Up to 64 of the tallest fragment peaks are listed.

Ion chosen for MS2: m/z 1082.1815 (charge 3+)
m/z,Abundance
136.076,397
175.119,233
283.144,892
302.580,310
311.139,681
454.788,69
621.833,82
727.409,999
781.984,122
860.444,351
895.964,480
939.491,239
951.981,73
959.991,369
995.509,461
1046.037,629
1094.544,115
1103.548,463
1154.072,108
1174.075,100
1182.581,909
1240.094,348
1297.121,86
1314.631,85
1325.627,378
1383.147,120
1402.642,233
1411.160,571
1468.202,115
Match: FYIGNGNDGTDTAQASGAYVFRPDGSPTPIR, probability 0.99
Modifications: none | Elemental formula: C142H210N40O48 | Monoisotopic mass: 3243.5221 Da | Precursor mass error: +0.2 ppm | Intensity explained: 91% | Cleavages seen: 17 of 30 | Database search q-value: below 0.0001 | Protein's organism: Cajanus cajan | Precursor neutral mass: 3243.523 Da | Order not fixed by the main ion series: F1-Y2, G4-N5, S16-V20, F21-R22, P23-D24, G25-I30
Ions assigned:
136.076	imm(Y)
175.119	y1
283.144	a2
311.139	b2
621.833	y11++
727.409	y7
860.444	y16++
895.964	y17++
939.491	y9
959.991	y18++
995.509	y19++
1046.037	y20++
1094.544	y21-H2O++
1103.548	y21++
1154.072	y22++
1174.075	y23-NH3++
1182.581	y23++
1240.094	y24++
1297.121	y25++
1325.627	y26++
1402.642	y28-NH3++
1411.160	y28++

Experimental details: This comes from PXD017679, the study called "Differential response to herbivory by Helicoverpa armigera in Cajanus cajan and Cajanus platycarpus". The specimen is from Cajanus cajan. Recorded for this sample: material: leaf. Enzyme: trypsin. Note that the instrument was Q Exactive HF.